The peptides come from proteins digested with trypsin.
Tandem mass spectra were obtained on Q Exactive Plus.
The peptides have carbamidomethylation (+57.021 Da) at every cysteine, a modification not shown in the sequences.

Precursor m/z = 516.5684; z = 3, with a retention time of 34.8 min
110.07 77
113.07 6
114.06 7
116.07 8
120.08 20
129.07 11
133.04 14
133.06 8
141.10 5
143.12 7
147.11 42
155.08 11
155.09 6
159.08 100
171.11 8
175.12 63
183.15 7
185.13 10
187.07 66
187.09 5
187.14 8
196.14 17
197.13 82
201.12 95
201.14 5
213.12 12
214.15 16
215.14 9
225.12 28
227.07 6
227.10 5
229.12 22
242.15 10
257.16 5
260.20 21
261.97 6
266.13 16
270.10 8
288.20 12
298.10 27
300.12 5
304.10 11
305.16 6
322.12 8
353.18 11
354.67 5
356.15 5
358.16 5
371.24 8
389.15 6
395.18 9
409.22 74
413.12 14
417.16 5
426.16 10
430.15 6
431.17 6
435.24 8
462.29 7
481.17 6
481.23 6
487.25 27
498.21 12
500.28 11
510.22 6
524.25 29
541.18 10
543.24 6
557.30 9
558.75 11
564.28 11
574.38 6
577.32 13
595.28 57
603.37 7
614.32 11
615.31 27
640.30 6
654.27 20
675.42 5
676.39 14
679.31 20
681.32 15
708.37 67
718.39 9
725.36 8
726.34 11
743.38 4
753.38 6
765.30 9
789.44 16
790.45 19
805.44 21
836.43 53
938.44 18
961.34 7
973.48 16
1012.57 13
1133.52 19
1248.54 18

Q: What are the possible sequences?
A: GELDCHQLADSFR (very high, 99%)

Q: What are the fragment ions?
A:
- imm(H), 110.07
- imm(F), 120.08
- imm(C(cam)), 133.04
- a2, 159.08
- y1, 175.12
- internal LA, 185.13
- b2, 187.07
- internal LD-CO, 201.12
- internal QL-CO, 214.15
- internal LD, 229.12
- internal QL, 242.15
- internal HQ, 266.13
- internal CH-CO, 270.10
- internal CH, 298.10
- y2-NH3, 305.16
- internal ELD, 358.16
- internal LDC, 389.15
- y3, 409.22
- internal DCH, 413.12
- internal CHQ, 426.16
- y8²⁺, 487.25
- y4, 524.25
- internal DCHQ, 541.18
- y9-NH3²⁺, 558.75
- y5, 595.28
- y11²⁺, 681.32
- y6, 708.37
- y7, 836.43
- y8, 973.48
- y9, 1133.52
- y10, 1248.54

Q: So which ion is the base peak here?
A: m/z 159.08 is identified as a2, representing the first 2 residues (GE), charge 1+, minus CO.

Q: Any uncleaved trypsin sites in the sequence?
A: None present.

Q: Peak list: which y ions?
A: y1, y3, y4, y5, y6, y7, y8, y9, y10 and y11.

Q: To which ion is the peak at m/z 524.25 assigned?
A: m/z 524.25, ion y4, the last 4 residues (DSFR), charge 1+.